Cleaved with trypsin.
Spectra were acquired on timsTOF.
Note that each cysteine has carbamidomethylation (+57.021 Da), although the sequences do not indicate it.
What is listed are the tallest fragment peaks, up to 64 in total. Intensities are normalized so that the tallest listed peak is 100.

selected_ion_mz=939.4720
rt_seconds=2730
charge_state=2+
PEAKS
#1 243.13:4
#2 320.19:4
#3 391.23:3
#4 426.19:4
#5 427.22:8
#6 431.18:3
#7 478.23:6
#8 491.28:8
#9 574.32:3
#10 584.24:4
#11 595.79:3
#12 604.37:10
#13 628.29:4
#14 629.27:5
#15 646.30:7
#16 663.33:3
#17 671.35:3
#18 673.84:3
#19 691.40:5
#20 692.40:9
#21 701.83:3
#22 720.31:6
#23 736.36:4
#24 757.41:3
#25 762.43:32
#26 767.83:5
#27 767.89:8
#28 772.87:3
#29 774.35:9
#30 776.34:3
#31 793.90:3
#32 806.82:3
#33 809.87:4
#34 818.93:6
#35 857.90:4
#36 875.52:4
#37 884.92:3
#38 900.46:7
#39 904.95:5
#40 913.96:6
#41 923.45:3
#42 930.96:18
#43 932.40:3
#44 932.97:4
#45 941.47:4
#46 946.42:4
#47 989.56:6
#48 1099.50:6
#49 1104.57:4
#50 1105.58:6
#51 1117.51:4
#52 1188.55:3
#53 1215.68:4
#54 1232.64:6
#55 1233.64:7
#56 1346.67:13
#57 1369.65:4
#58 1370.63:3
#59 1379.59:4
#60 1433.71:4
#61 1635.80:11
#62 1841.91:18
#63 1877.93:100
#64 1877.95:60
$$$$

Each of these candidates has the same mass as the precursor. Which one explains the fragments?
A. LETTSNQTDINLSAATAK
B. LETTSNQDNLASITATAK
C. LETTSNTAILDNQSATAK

Option B, LETTSNQDNLASITATAK. Counting the matched b and y ions gives 10 for A, 16 for B and 8 for C.

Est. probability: 99%
Fragment annotation: [(491.28, "y5"), (604.37, "y6"), (691.40, "y7"), (762.43, "y8"), (875.52, "y9"), (989.56, "y10"), (1104.57, "y11"), (1232.64, "y12"), (1346.67, "y13"), (673.84, "y13^2+"), (1433.71, "y14"), (767.89, "y15^2+"), (1635.80, "y16"), (243.13, "b2"), (646.30, "b6"), (774.35, "b7"), (427.22, "b4-H2O"), (628.29, "b6-H2O"), (629.27, "b6-NH3"), (1099.50, "b10-NH3"), (1369.65, "b13-H2O"), (1370.63, "b13-NH3"), (930.96, "prec-NH3^2+"), (1877.93, "prec"), (1105.58, "y11 M+1"), (1233.64, "y12 M+1")]